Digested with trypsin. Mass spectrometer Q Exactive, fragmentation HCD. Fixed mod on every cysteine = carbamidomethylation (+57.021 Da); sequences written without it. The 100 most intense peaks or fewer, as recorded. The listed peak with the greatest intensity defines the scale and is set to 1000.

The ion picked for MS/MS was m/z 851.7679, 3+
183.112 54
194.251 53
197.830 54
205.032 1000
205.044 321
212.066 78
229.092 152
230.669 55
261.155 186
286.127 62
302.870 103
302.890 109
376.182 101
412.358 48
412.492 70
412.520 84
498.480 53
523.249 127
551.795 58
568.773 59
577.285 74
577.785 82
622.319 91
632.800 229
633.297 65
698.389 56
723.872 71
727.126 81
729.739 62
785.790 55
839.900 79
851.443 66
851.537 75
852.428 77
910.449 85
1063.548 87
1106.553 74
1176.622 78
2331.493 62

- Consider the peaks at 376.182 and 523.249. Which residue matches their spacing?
  The spacing of 147.067 matches phenylalanine (F), whose residue mass is 147.068.

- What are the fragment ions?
  261.155 -> y2, 376.182 -> y3, 523.249 -> y4, 622.319 -> y5, 1063.548 -> y9, 1176.622 -> y10, 1106.553 -> y19(2+), 229.092 -> b2, 698.389 -> b6, 568.773 -> b10(2+), 632.800 -> b11(2+), 212.066 -> b2-NH3, 633.297 -> b11(2+) iso1

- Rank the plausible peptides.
  #1 NNIDKLEGDHQLIQEALVFDNK - 99%

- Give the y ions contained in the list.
  y2, y3, y4, y5, y9, y10 and y19.

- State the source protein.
  Alpha-actinin-2 (Actn2, Q9JI91), residues 690 to 711.

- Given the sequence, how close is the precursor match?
  Referenced to the computed m/z of 851.7696, the error is -2.0 ppm.

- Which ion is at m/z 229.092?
  m/z 229.092: b2, the first 2 residues (NN), charge 1+.